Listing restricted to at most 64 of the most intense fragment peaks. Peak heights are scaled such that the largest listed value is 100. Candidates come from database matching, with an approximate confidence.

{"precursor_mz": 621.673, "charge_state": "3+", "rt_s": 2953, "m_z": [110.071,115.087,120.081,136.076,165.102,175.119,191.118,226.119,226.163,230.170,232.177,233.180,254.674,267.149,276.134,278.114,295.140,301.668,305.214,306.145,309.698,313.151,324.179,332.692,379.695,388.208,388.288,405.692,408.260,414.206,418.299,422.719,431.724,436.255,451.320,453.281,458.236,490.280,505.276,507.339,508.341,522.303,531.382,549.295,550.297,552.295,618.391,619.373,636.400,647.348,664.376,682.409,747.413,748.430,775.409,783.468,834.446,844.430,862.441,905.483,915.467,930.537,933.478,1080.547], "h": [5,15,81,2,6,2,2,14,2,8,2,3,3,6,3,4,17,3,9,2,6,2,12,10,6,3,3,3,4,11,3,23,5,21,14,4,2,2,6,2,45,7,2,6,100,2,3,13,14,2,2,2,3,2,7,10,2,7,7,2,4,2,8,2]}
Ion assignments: 451.320 (y1 +K[+304.2071]) | 226.163 (y1^2) | 508.341 (y2 +G) | 254.674 (y2^2) | 636.400 (y3 +Q) | 783.468 (y4 +F) | 930.537 (y5 +F) | 436.255 (b1 +[+304.2071]-M) | 550.297 (b2 +N) | 647.348 (b3 +P) | 775.409 (b4 +Q) | 862.441 (b5 +S) | 933.478 (b6 +A) | 1080.547 (b7 +F) | 618.391 (y3-18) | 619.373 (y3-17) | 844.430 (b5-18) | 915.467 (b6-18) | 408.260 (a1) | 522.303 (a2) | 747.413 (a4) | 834.446 (a5) | 905.483 (a6) | 226.119 (int. PQ) | 276.134 (int. FQ) | 295.140 (int. PQS-18) | 306.145 (int. SAF) | 313.151 (int. PQS) | 120.081 (immonium F) | 305.214 (tag ion)
Best hit: [+304.2071]-MNPQSAFFQGK[+304.2071]
Match confidence: confident
Modified residues: a TMTpro tag on the N-terminus and a TMTpro tag on K11 | Formula: C72[13C]14H133N17[15N]4O22S | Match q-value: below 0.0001 | Organism: Homo sapiens | Order taken from the database: none

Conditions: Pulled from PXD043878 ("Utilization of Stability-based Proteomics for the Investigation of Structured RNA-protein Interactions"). The sample analysed here came from Homo sapiens. The sample: strain: LNCaP; material: nuclear lysate. Digestion was done with trypsin. Measured on Orbitrap Exploris 480 (HCD).